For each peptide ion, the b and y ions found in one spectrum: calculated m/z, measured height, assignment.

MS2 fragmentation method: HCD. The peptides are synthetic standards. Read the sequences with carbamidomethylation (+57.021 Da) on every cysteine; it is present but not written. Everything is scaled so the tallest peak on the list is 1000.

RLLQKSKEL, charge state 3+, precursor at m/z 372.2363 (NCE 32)
132.102/280[y(1)] 261.145/20[y(2)]
270.192/990[b(2)] 302.687/20[y(5)^2]
363.735/90[b(6)^2] 383.277/1000[b(3)]
389.239/130[y(3)] 427.782/180[b(7)^2]
476.271/210[y(4)] 492.303/90[b(8)^2]
511.335/440[b(4)] 604.366/200[y(5)]
639.430/270[b(5)] 726.462/120[b(6)]
732.425/10[y(6)] 854.557/10[b(7)]

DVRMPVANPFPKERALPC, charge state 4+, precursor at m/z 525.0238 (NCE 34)
179.048/1000[y(1)] 186.106/68[b(3)^2]
215.103/45[b(2)] 251.626/136[b(4)^2]
276.101/727[y(2)] 300.152/318[b(5)^2]
349.686/45[b(6)^2] 371.204/545[b(3)]
385.205/45[b(7)^2] 405.550/68[y(10)^3]
442.226/23[b(8)^2] 485.761/341[y(8)^2]
502.244/909[b(4)] 559.295/159[y(9)^2]
599.297/45[b(5)] 607.821/545[y(10)^2]
616.324/23[y(5)] 628.331/114[y(16)^3]
664.843/205[y(11)^2] 698.365/273[b(6)]
700.361/477[y(12)^2] 745.366/45[y(6)]
749.895/68[y(13)^2] 769.403/114[b(7)]
798.422/68[y(14)^2] 873.461/23[y(7)]
883.445/68[b(8)] 970.514/409[y(8)]
1117.582/23[y(9)] 1214.635/23[y(10)]

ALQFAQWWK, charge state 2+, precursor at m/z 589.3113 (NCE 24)
147.113/280[y(1)] 185.128/290[b(2)]
313.187/400[b(3)] 333.192/100[y(2)]
497.251/420[y(7)^2] 519.271/220[y(3)]
553.793/60[y(8)^2] 647.330/200[y(4)]
718.367/420[y(5)] 865.436/1000[y(6)]
993.494/620[y(7)]

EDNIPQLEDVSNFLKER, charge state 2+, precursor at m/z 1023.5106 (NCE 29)
245.077/60[b(2)] 304.162/50[y(2)]
359.120/500[b(3)] 432.257/60[y(3)]
472.204/100[b(4)] 545.341/30[y(4)]
569.257/10[b(5)] 675.357/30[y(11)^2]
692.409/20[y(5)] 697.315/20[b(6)]
739.386/20[y(12)^2] 787.912/1000[y(13)^2]
806.452/40[y(6)] 810.399/20[b(7)]
844.454/50[y(14)^2] 893.484/120[y(7)]
901.476/30[y(15)^2] 939.442/20[b(8)]
958.989/10[y(16)^2] 992.552/120[y(8)]
1107.579/130[y(9)] 1236.622/170[y(10)]
1349.706/140[y(11)] 1477.765/30[y(12)]
1574.817/740[y(13)]

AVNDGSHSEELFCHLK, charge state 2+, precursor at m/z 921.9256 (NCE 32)
147.113/110[y(1)] 171.113/250[b(2)]
260.197/280[y(2)] 285.156/90[b(3)]
397.256/530[y(3)] 400.183/80[b(4)]
457.204/40[b(5)] 513.710/60[b(10)^2]
544.236/50[b(6)] 557.286/480[y(4)]
570.252/80[b(11)^2] 643.786/40[b(12)^2]
650.311/470[y(10)^2] 681.295/280[b(7)]
693.827/90[y(11)^2] 704.355/420[y(5)]
722.338/630[y(12)^2] 723.801/40[b(13)^2]
768.327/200[b(8)] 779.851/230[y(13)^2]
792.331/460[b(14)^2] 817.439/280[y(6)]
836.873/710[y(14)^2] 848.873/200[b(15)^2]
886.407/190[y(15)^2] 897.370/170[b(9)]
946.482/250[y(7)] 1026.412/450[b(10)]
1075.524/380[y(8)] 1139.496/470[b(11)]
1162.556/1000[y(9)] 1286.565/440[b(12)]
1299.615/480[y(10)] 1386.647/170[y(11)]
1443.669/200[y(12)] 1446.595/620[b(13)]
1558.695/140[y(13)] 1583.654/60[b(14)]
1672.738/130[y(14)]

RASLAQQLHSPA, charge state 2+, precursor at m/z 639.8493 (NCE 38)
187.108/880[y(2)] 274.140/260[y(3)]
314.182/240[b(6)^2] 315.178/40[b(3)]
378.212/200[b(7)^2] 411.199/70[y(4)]
428.262/140[b(4)] 434.754/40[b(8)^2]
499.299/320[b(5)] 503.283/260[b(9)^2]
524.283/120[y(5)] 546.799/200[b(10)^2]
595.325/50[b(11)^2] 627.357/350[b(6)]
755.416/840[b(7)] 868.500/1000[b(8)]
1005.559/120[b(9)] 1092.591/100[b(10)]

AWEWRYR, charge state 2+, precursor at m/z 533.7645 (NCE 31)
175.119/380[y(1)] 258.124/680[b(2)]
338.182/170[y(2)] 340.685/1000[y(4)^2]
387.166/110[b(3)] 405.206/110[y(5)^2]
494.283/40[y(3)] 498.246/290[y(6)^2]
573.246/10[b(4)] 680.363/100[y(4)]
729.347/160[b(5)] 809.405/160[y(5)]
892.410/110[b(6)]